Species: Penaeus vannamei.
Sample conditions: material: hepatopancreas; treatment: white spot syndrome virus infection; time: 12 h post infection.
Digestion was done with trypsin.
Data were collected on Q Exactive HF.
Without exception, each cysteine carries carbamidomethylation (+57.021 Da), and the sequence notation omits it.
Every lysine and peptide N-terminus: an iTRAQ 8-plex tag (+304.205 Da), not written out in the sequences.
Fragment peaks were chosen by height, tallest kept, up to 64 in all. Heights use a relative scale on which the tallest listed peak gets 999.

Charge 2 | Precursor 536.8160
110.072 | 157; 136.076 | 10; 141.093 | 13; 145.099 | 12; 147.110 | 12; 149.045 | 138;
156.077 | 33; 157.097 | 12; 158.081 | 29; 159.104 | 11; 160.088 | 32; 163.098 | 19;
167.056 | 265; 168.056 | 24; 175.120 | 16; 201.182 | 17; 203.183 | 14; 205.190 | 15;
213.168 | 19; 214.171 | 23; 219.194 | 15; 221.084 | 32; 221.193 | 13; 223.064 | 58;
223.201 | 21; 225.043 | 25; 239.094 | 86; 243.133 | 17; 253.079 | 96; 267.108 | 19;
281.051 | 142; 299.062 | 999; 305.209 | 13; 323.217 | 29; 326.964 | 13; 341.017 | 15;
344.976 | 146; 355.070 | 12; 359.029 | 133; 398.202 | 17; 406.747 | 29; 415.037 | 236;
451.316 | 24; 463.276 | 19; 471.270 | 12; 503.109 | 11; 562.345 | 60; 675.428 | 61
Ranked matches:
1. GTVIHEL, 0.75
Neutral mass: 1071.617 Da
Peak identities: 110.072 is imm H, 243.133 is y2-H2O, 305.209 is tag ion, 398.202 is y3, 406.747 is b5++, 463.276 is b2, 471.270 is b6++, 562.345 is b3, 675.428 is b4